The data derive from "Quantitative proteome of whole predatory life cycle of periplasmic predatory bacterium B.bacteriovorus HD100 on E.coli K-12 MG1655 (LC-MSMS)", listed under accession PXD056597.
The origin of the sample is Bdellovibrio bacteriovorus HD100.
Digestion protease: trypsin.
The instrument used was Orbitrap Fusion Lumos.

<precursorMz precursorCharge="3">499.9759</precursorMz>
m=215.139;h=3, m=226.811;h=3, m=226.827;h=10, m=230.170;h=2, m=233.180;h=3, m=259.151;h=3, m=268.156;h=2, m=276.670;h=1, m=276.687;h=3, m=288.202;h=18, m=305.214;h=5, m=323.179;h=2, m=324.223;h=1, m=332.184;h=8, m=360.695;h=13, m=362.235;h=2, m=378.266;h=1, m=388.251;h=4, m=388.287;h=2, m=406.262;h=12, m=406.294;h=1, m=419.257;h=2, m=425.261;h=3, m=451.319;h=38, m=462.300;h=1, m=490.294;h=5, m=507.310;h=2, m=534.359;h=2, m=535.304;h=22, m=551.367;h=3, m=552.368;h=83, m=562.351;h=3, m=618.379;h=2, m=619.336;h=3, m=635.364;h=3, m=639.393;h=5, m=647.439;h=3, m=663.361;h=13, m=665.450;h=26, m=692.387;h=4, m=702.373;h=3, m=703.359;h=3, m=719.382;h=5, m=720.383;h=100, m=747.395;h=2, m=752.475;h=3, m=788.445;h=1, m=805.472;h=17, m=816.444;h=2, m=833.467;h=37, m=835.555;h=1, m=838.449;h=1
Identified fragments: int(IT) at 215.139, y2 2+ at 276.687, tag ion at 305.214, y3-H2O 2+ at 324.223, a1 at 378.266, b1 at 406.262, y1 at 451.319, a2 at 507.310, y2-H2O at 534.359, b2 at 535.304, y2 at 552.368, a3 at 635.364, y3-H2O at 647.439, b3 at 663.361, y3 at 665.450, a4 at 692.387, b4-H2O at 702.373, b4-NH3 at 703.359, b4 at 720.383, a5 at 805.472, b5-NH3 at 816.444, b5 at 833.467, y5 at 835.555
Interpretation: (+304.21)-TEQGLITK(+304.21)
How sure: 0.99
Runners-up: none in contention
Calculated mass: 1496.9059 Da; Error: -0.0 ppm; Intensity explained: 77%; Backbone bonds with an ion: 7 of 7; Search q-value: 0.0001; Taxon: Bdellovibrio bacteriovorus; Precursor neutral mass: 1496.906 Da; Residues whose order the peaks leave open: none